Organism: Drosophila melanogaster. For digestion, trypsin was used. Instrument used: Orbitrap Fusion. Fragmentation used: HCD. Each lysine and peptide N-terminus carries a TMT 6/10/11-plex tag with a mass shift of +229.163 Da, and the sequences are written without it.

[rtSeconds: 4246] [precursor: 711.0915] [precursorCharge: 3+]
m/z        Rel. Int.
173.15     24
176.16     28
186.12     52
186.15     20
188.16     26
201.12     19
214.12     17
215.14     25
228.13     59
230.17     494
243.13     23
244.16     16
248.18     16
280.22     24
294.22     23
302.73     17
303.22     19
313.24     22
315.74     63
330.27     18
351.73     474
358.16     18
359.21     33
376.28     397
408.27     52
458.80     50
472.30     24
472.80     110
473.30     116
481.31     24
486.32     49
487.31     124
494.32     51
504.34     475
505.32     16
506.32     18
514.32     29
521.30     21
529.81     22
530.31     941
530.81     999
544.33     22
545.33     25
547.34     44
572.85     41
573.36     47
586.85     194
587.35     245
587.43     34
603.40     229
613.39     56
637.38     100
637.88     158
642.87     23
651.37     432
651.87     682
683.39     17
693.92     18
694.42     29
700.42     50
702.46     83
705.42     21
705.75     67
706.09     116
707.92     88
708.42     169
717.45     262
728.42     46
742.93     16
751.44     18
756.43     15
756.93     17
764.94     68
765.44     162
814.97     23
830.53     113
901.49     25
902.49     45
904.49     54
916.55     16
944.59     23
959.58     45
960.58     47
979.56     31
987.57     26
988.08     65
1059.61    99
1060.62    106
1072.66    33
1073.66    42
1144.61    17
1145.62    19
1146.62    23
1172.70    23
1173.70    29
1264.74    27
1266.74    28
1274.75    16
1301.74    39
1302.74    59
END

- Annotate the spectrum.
  186.12 -> internal NV-CO, 214.12 -> internal NV, 215.14 -> internal IE-CO, 228.13 -> internal LN, 230.17 -> tag ion, 243.13 -> internal IE, 244.16 -> y2-NH3++, 294.22 -> b1++, 351.73 -> b2++, 358.16 -> internal DIE, 376.28 -> y1, 408.27 -> b3++, 472.80 -> b4++, 473.30 -> b4++ 13C, 486.32 -> y2-H2O, 487.31 -> y2-NH3, 504.34 -> y2, 521.30 -> b5-H2O++, 530.31 -> b5++, 530.81 -> b5++ 13C, 586.85 -> b6++, 587.35 -> b6++ 13C, 587.43 -> b1, 603.40 -> y3, 651.37 -> b7++, 651.87 -> b7++ 13C, 700.42 -> y4-NH3, 702.46 -> b2, 705.42 -> precursor-NH3+++, 707.92 -> b8++, 717.45 -> y4, 764.94 -> b9++, 830.53 -> y5, 944.59 -> b4, 959.58 -> y6, 960.58 -> y6 13C, 1059.61 -> b5, 1060.62 -> b5 13C, 1072.66 -> y7, 1073.66 -> y7 13C, 1172.70 -> b6, 1173.70 -> b6 13C, 1301.74 -> b7, 1302.74 -> b7 13C

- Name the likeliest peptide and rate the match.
  KDIEDLELNVQK (confidence 99%)

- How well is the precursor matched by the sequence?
  Theoretical m/z 711.0908; mass error +1.0 ppm.